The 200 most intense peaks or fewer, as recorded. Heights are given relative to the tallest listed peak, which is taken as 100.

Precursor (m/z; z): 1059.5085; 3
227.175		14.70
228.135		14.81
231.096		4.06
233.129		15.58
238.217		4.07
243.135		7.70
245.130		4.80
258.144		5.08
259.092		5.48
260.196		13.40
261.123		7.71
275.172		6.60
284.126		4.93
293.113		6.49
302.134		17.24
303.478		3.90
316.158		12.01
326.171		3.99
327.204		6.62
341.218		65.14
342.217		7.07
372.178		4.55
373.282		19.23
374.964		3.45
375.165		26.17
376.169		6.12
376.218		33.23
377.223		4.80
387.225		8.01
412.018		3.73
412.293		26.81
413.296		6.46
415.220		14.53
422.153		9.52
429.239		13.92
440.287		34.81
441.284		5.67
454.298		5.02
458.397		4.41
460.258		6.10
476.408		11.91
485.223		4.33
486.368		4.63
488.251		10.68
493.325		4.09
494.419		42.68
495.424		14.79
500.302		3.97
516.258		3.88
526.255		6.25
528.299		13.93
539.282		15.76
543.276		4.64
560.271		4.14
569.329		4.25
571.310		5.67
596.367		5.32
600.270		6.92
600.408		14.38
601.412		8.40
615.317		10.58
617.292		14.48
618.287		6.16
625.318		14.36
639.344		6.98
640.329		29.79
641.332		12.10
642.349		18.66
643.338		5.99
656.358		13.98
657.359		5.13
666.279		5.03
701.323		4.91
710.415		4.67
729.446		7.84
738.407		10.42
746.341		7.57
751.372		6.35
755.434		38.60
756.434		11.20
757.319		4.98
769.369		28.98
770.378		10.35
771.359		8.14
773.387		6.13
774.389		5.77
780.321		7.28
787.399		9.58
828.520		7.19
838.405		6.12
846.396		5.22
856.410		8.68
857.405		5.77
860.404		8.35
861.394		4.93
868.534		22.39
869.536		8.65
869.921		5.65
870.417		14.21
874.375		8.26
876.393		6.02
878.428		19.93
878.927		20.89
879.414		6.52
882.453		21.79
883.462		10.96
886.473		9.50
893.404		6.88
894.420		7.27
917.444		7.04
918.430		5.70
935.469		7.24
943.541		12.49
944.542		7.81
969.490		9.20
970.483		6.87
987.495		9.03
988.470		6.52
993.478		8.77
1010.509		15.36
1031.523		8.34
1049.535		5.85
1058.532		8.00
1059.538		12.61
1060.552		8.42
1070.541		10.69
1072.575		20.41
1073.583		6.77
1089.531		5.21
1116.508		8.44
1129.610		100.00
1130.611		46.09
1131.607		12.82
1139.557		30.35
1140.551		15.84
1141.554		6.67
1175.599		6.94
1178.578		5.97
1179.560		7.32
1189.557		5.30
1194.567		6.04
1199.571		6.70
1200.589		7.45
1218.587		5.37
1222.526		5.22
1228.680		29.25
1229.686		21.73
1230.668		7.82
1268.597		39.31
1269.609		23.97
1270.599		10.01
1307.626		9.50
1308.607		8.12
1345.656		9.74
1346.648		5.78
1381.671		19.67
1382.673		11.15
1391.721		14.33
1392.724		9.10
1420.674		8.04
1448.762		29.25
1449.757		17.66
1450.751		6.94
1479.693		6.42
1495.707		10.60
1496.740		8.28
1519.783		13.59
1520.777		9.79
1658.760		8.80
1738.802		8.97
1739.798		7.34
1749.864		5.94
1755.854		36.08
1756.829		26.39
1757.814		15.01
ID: VSDLINIMYEELPYNLEEQLETYTQK picked at isotope +1, unlikely or VSDLINIMYEELPYN[Deamidated]LEEQLETYTQK, unlikely
Deamidation and a 13C precursor both add about 1 Da.
Observed mass: 3175.504 Da (M+1 peak)
What each peak is for the first candidate:
LIN internal: 341.218
y10: 1268.597
b7: 755.434
y14: 1755.854
y3: 376.218
y9: 1139.557
y5: 640.329
y6: 769.369
PYN internal: 375.165
y10 isotope: 1269.609
y7: 882.453
y14++ isotope: 878.927
y14++: 878.428
y11: 1381.671
b6: 642.349
b3: 302.134
y9 isotope: 1140.551
y4: 539.282
y8: 1010.509
b4: 415.220
PYNLE internal: 617.292
b6-NH3: 625.318
y14-NH3++ isotope: 870.417
b5: 528.299
y5 isotope: 641.332
b7 isotope: 756.434
y11 isotope: 1382.673
y7 isotope: 883.462
LPYN internal: 488.251
y12: 1495.707
b7-NH3: 738.407
y6 isotope: 770.378
YEE internal: 422.153
b11: 1307.626
b8: 886.473
y14-NH3: 1738.802
y13: 1658.760
y8-NH3: 993.478
b9-H2O: 1031.523
b12: 1420.674
a4: 387.225
y14-NH3 isotope: 1739.798
y9 2nd isotope: 1141.554
y2: 275.172
y6-H2O: 751.372
PYN internal isotope: 376.169
b10: 1178.578
b9: 1049.535
y14-NH3++: 869.921
y2-NH3: 258.144
b3-H2O: 284.126
y3 isotope: 377.223
EEL internal: 372.178

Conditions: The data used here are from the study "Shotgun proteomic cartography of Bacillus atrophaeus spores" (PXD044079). The sample comes from Bacillus atrophaeus ATCC 9372. Conditions of this sample: strain: ATCC 9372; material: spores; extract: SDS-PAGE single band, trypsin digest. Cleaved with trypsin. The peptides were measured on Q Exactive HF.